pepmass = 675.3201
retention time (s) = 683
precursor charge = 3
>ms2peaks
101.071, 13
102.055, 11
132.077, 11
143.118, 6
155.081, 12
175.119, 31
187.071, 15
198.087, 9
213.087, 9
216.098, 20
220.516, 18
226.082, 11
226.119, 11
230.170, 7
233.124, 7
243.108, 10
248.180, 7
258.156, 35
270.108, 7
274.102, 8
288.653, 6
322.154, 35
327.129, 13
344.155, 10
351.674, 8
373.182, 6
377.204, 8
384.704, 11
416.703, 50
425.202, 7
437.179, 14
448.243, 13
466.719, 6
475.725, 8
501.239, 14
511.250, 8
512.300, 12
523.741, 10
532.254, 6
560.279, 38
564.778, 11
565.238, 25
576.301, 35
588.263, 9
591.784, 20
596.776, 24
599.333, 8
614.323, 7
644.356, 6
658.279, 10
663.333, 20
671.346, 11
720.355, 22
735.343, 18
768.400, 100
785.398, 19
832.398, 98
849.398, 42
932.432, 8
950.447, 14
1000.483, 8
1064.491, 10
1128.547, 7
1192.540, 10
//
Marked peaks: 768.400 (y7-CH4SO), 832.398 (y7), 416.703 (y7++), 849.398 (b6), 576.301 (b3), 258.156 (y2-CH4SO), 322.154 (y2), 175.119 (y1), 565.238 (y4), 720.355 (b5), 663.333 (b4), 216.098 (int. QS), 785.398 (b6-CH4SO), 735.343 (y6), 187.071 (int. GE), 501.239 (y4-CH4SO), 950.447 (b7), 437.179 (y3), 101.071 (immonium Q), 448.243 (b2), 155.081 (int. PG), 512.300 (b3-CH4SO), 226.119 (int. QP), 102.055 (immonium E), 384.704 (y7-CH4SO++), 671.346 (y6-CH4SO), 1064.491 (b8), 243.108 (int. NQ), 1192.540 (b9), 344.155 (int. TNQ), 198.087 (int. QS-H2O), 1000.483 (b8-CH4SO), 511.250 (int. PGIQD), 377.204 (b1), 932.432 (b7-H2O), 274.102 (int. SGE), 599.333 (b4-CH4SO), 1128.547 (b9-CH4SO), 230.170 (whole tag), 614.323 (y5-CH4SO), 373.182 (y3-CH4SO)
Shortlist: {"[TMT6plex]-M[Oxidation]AQSGETNQPGIQDM[Oxidation]R": 0.99}
PTMs: a TMT 6/10/11-plex tag on the N-terminus, oxidation on M1 and oxidation on M15
Elemental formula: C77[13C]4H135N24[15N]O31S2
Theoretical neutral mass: 2022.9302 Da
Error: +4.1 ppm
Neutral mass: 2022.938 Da
Stretches of unproven order: G11-I12

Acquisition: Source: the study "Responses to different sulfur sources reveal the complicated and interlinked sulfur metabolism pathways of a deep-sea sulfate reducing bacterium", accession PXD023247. Sample species: Oceanidesulfovibrio marinus. Recorded for this sample: run type: fraction series; strain: CS1; material: cells. Digestion of the proteins employed trypsin. Precursors were fragmented using HCD; instrument: Q Exactive Plus.